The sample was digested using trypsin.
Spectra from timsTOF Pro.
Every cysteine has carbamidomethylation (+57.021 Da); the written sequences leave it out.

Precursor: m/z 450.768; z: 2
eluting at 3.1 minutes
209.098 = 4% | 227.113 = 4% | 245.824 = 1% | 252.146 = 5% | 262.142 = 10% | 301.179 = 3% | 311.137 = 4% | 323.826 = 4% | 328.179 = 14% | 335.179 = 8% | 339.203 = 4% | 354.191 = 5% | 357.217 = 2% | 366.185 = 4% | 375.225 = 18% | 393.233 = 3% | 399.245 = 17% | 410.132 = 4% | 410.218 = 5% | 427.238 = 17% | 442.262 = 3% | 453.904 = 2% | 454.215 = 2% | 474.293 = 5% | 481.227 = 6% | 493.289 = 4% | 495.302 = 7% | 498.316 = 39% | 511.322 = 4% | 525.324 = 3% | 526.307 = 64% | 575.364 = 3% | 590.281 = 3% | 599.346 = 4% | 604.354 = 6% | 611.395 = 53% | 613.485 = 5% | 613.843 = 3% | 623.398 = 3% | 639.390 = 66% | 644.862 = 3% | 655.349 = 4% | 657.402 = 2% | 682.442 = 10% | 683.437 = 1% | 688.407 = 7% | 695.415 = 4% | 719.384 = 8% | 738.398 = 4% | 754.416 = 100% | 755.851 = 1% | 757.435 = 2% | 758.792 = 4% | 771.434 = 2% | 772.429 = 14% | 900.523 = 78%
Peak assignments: 262.142 is y2 +DK, 375.225 is y3 +L, 474.293 is y4 +V, 328.179 is b3 +GRN, 427.238 is b4 +V, 526.307 is b5 +V, 639.390 is b6 +L, 754.416 is b7 +D, 357.217 is y3-18, 410.218 is b4-17, 399.245 is a4, 498.316 is a5, 611.395 is a6, 442.262 is p-17^2, 900.523 is p
ID: GRNVVLDK (confidence 98%)
PTMs: none | Elemental formula: C38H69N13O12 | Bonds covered: 5 of 7 | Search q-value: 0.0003 | Observed mass: 899.521 Da | Order not shown by the fragments: G1-N3